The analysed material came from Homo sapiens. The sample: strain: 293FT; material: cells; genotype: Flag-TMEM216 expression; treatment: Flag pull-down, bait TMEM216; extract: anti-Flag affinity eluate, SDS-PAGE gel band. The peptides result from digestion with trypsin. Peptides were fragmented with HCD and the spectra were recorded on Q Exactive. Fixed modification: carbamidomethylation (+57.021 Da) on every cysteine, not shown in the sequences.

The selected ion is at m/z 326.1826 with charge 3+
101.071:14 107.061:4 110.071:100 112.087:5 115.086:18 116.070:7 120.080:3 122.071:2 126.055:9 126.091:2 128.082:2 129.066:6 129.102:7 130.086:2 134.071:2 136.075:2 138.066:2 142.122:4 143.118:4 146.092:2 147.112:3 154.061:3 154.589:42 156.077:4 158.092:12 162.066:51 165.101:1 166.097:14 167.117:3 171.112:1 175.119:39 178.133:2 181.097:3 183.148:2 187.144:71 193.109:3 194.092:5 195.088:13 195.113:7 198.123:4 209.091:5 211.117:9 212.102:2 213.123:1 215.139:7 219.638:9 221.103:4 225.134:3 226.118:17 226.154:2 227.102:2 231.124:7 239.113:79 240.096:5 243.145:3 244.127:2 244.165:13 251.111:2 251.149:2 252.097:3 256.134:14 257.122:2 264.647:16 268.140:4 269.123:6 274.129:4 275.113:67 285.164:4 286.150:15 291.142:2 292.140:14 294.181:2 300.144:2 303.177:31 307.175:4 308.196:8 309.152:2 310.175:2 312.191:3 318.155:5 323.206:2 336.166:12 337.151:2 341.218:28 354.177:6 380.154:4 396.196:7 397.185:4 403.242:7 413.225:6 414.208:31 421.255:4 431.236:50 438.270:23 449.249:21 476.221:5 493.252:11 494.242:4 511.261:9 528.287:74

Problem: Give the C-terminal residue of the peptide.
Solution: Arginine, i.e. R.

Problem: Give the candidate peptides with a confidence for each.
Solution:
  HTPLPQQR (prob. 99%)

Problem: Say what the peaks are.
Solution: 175.12 y1, 303.18 y2, 431.24 y3, 528.29 y4, 264.65 y4^2+, 239.11 b2, 336.17 b3, 449.25 b4, 158.09 y1-17, 285.16 y2-18, 286.15 y2-17, 413.23 y3-18, 414.21 y3-17, 511.26 y4-17, 256.13 y4-17^2+, 221.10 b2-18, 318.16 b3-18, 211.12 a2, 421.26 a4, 198.12 int. PQ-28, 226.12 int. PQ, 257.12 int. QQ, 294.18 int. TPL-18, 308.20 int. PLP, 312.19 int. TPL, 354.18 int. PQQ, 101.07 imm. Q, 110.07 imm. H, 112.09 imm. R-17